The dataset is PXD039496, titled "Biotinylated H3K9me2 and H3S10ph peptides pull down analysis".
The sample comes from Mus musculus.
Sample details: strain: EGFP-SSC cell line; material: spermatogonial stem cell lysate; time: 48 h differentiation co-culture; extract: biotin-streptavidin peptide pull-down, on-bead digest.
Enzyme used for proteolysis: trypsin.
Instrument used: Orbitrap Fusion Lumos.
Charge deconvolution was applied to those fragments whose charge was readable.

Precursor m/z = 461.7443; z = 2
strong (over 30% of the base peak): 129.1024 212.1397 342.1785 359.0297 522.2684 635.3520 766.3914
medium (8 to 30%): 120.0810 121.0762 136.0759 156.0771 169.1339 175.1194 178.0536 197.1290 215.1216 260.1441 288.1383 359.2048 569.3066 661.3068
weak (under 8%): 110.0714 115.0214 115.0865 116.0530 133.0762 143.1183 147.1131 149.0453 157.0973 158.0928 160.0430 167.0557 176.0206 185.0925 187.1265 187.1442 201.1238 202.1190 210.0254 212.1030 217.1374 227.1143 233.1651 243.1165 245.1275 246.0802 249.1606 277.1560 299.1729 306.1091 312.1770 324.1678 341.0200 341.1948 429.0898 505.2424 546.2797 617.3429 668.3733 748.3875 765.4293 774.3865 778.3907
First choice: (cam)-VMLYPSR
Confidence in the match: high, 90%
Formula: C41H67N11O11S; Error: -0.2 ppm; Bond coverage: 5 of 6; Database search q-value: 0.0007; Residues whose order the peaks leave open: P5-S6
What each peak is: 129.1024 [a1], 136.0759 [imm(Y)], 157.0973 [b1], 158.0928 [y1-NH3], 175.1194 [y1], 185.0925 [internal-PS], 245.1275 [y2-NH3], 249.1606 [internal-LY-CO], 260.1441 [a2], 277.1560 [internal-LY], 288.1383 [b2], 341.1948 [y3-H2O], 342.1785 [y3-NH3], 359.2048 [y3], 505.2424 [y4-NH3], 522.2684 [y4], 546.2797 [b4-H2O], 617.3429 [y5-H2O], 635.3520 [y5], 748.3875 [y6-H2O], 766.3914 [y6]